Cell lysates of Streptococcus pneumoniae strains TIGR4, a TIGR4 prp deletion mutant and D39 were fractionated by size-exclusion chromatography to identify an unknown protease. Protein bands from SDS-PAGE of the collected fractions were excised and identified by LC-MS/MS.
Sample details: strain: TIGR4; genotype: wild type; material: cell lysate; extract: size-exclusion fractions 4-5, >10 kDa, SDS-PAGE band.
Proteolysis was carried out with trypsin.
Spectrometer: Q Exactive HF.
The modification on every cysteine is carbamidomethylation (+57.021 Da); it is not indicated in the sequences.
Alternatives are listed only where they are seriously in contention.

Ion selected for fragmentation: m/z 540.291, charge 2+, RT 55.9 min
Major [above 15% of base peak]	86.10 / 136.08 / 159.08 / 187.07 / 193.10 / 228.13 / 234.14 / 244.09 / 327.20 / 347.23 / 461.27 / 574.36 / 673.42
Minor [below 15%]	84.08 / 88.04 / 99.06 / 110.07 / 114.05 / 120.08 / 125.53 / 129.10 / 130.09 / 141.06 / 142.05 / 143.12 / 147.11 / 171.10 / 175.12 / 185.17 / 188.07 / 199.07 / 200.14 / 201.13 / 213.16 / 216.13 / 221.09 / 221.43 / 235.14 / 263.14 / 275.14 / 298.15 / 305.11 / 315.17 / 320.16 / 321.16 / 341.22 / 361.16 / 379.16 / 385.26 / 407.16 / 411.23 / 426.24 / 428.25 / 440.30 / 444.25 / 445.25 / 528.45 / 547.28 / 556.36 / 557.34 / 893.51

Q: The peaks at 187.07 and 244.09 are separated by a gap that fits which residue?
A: The observed gap, 57.02, agrees with the residue mass of glycine (G), 57.02.

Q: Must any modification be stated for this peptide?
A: The answer is no.

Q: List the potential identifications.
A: DAGYVINLSK
How sure: 0.99

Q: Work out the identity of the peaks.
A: 147.11: y1 | 234.14: y2 | 347.23: y3 | 461.27: y4 | 574.36: y5 | 673.42: y6 | 893.51: y8 | 187.07: b2 | 244.09: b3 | 407.16: b4 | 129.10: y1-H2O | 130.09: y1-NH3 | 216.13: y2-H2O | 444.25: y4-NH3 | 88.04: a1 | 159.08: a2 | 379.16: a4 | 185.17: internal VI-CO | 193.10: internal GY-CO | 200.14: internal IN-CO | 213.16: internal VI | 221.09: internal GY | 228.13: internal IN | 235.14: internal YV-CO | 263.14: internal YV | 315.17: internal NLS | 327.20: internal VIN | 428.25: internal INLS | 84.08: Imm-K-NH3 | 86.10: Imm-L/I | 136.08: Imm-Y

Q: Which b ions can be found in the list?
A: b2, b3 and b4.

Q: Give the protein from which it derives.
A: Cell wall-associated serine protease PrtA (prtA, A0A0H2ZRA8, Streptococcus pneumoniae), residues 2017 to 2026.